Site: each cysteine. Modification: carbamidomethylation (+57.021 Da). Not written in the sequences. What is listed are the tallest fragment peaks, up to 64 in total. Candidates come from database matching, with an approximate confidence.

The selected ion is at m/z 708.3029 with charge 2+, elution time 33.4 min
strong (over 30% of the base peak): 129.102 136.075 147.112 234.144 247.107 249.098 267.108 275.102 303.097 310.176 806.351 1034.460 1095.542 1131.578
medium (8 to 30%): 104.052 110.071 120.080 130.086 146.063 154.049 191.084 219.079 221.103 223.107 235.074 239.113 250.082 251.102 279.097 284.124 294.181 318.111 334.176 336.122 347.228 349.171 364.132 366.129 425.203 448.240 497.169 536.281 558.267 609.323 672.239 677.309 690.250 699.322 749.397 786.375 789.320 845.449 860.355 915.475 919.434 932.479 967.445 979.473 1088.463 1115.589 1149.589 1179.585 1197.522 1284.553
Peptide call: MSYDIENDVDSK
Confidence in the match: 99%
PTMs: none
Molecular formula: C58H90N14O25S
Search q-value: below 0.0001
Order not shown by the fragments: N7-D8
Fragment assignments: 104.05 imm(M); 129.10 y1-H2O; 130.09 y1-NH3; 136.08 imm(Y); 147.11 y1; 191.08 a2; 219.08 b2; 234.14 y2; 349.17 y3; 364.13 b3-H2O; 366.13 int. SYD; 448.24 y4; 497.17 b4; 677.31 y6; 789.32 y7-NH3; 806.35 y7; 919.43 y8; 1034.46 y9; 1197.52 y10; 1284.55 y11
Likely interfering peptide: SM[+15.9949]TVDM[+15.9949]LEQLSK, charge 2, m/z 707.33; its peaks: 235.07 b2; 336.12 b3; 347.23 y3; 979.47 y8; 1179.59 y10

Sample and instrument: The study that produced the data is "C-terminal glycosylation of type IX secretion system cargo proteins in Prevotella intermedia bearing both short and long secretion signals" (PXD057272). Sample origin: Prevotella intermedia ATCC 25611 = DSM 20706. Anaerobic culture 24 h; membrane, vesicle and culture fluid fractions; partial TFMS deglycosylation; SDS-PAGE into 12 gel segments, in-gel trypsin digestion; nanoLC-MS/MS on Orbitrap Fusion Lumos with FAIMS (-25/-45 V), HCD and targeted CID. Sample conditions: strain: ATCC 25611; medium: brain-heart infusion and tryptic soy broth with hemin, vitamin K and cysteine; time: 24 h growth. The digesting enzyme was trypsin. Measurements were performed with Orbitrap Fusion Lumos as the instrument.